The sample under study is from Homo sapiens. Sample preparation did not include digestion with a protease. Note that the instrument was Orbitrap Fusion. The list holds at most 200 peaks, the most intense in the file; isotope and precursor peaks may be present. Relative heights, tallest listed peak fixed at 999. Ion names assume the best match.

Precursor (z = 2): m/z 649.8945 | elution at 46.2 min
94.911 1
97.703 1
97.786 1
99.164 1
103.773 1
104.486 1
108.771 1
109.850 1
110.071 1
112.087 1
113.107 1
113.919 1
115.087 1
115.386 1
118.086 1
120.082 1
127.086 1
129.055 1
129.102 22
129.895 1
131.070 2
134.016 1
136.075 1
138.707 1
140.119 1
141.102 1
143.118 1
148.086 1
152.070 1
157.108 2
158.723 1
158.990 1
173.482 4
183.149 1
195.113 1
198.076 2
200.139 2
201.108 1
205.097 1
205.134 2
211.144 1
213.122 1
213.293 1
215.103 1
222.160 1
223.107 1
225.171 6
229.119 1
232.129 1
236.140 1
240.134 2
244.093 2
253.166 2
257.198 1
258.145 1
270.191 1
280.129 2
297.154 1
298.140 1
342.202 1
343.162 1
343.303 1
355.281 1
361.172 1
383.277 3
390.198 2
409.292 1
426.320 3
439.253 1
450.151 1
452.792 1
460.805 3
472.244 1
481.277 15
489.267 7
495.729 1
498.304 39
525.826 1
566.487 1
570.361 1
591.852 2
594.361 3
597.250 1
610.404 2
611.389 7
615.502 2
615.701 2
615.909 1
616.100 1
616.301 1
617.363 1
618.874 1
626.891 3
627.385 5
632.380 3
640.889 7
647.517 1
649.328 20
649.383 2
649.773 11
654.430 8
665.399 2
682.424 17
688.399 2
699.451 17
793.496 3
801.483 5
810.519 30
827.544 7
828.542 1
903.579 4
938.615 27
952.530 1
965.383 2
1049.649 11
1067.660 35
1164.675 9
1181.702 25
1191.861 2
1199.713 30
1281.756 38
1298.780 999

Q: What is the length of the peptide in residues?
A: 11 residues in total.

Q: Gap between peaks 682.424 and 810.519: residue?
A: With a residue mass of 128.095, lysine (K) matches the gap of 128.095.

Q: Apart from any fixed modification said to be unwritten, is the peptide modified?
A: No reportable modification.

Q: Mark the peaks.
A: 112.087: R-NH3 immonium | 118.086: y(1) | 215.103: y(2)-NH3 | 232.129: y(2) | 253.166: b(2)-NH3 | 270.191: b(2) | 343.162: y(3)-H2O | 355.281: a(3) | 361.172: y(3) | 383.277: b(3) | 460.805: b(8)-H2O++ | 472.244: y(4)-NH3 | 481.277: b(4)-NH3 | 489.267: y(4) | 498.304: b(4) | 594.361: b(5)-NH3 | 611.389: b(5) | 617.363: y(5) | 640.889: prec-H2O++ | 654.430: a(6) | 665.399: b(6)-NH3 | 682.424: b(6) | 688.399: y(6) | 793.496: b(7)-NH3 | 801.483: y(7) | 810.519: b(7) | 938.615: b(8) | 1049.649: b(9)-H2O | 1067.660: b(9) | 1164.675: b(10)-NH3 | 1181.702: b(10) | 1298.780: prec

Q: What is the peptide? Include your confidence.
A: RLLDIAKKENV - 0.99

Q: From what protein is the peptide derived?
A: Replication factor C subunit 4 (RFC4, P35249), residues 210 to 220.

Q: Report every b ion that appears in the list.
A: b2, b3, b4, b5, b6, b7, b8, b9 and b10.

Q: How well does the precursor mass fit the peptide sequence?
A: The error is +2.0 ppm, given a calculated m/z of 649.8932.